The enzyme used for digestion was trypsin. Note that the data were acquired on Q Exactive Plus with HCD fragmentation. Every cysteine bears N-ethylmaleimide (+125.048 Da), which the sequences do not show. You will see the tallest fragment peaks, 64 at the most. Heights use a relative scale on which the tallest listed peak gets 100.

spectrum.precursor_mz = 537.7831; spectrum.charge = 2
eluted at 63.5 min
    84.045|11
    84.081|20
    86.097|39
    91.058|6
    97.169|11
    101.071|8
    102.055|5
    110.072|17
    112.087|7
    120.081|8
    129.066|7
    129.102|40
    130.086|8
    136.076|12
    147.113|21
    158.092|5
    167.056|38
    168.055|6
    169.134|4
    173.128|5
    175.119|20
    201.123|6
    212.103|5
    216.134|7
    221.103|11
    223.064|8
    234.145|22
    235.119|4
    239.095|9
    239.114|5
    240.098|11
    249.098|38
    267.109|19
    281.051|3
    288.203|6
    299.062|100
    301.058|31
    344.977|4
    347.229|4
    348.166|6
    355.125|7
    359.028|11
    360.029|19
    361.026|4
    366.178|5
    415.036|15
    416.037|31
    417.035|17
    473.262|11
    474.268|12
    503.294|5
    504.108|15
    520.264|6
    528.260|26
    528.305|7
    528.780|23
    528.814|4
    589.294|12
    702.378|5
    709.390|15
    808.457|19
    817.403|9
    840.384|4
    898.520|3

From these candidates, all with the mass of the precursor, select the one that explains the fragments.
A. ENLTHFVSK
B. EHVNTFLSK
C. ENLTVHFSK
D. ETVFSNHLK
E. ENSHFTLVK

Which one? B, EHVNTFLSK. Ion matches (b and y): 3 for A, 8 for B, 3 for C, 2 for D and 2 for E.

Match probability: 99%
Ions assigned:
* 84.05 = imm. E-H2O
* 84.08 = imm. K-NH3
* 86.10 = imm. L/I
* 102.06 = a1
* 110.07 = imm. H
* 120.08 = imm. F
* 129.10 = y1-H2O
* 130.09 = y1-NH3
* 147.11 = y1
* 216.13 = y2-H2O
* 234.15 = y2
* 239.11 = a2
* 249.10 = b2-H2O
* 267.11 = b2
* 347.23 = y3
* 348.17 = b3-H2O
* 366.18 = b3
* 473.26 = y8++
* 528.78 = parent-H2O++
* 709.39 = y6
* 808.46 = y7